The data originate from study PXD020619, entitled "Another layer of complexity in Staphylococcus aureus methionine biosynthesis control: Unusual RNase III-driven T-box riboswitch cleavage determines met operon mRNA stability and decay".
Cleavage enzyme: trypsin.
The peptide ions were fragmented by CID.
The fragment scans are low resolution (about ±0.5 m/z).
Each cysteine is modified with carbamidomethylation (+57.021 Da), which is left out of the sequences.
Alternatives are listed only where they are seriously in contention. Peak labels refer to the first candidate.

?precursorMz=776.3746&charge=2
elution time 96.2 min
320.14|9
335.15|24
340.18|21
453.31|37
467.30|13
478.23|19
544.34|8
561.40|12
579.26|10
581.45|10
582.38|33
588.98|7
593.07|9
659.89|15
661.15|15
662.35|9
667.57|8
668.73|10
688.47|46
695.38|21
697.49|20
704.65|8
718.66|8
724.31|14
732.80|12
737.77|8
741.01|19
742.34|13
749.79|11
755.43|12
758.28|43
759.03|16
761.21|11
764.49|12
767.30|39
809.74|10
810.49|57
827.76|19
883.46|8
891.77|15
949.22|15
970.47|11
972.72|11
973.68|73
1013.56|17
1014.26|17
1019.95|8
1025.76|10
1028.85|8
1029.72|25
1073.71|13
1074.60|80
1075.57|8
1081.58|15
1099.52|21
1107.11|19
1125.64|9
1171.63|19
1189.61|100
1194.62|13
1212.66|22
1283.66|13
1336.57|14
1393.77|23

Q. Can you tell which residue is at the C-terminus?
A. Lysine, written K.

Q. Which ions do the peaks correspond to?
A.
y3 +ANK[+8.0142]	340.18
y4 +L	453.31
y5 +E	582.38
y6 +L	695.38
y7 +D	810.49
y8 +Y	973.68
y9 +T	1074.60
y10 +D	1189.61
y11 +F	1336.57
y12 +G	1393.77
y12 2+	697.49
b5	478.23
b6 +T	579.26
b7 +Y	742.34
b9 +DL	970.47
b10 +E	1099.52
b11 +L	1212.66
b12 +A	1283.66
y10-H2O	1171.63
y12-H2O 2+	688.47
b7-H2O	724.31
b10-H2O	1081.58
b11-H2O	1194.62
a4	335.15
p-H2O 2+	767.30
y9 M+1	1075.57

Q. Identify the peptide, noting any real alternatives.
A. SAGFDTYDLELANK[+8.0142]
Estimated confidence: very strong

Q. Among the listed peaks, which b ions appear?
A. b5, b6, b7, b9, b10, b11 and b12.

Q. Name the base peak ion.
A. m/z 1189.61 = y10; the last 10 residues (DTYDLELANK), charge 1+.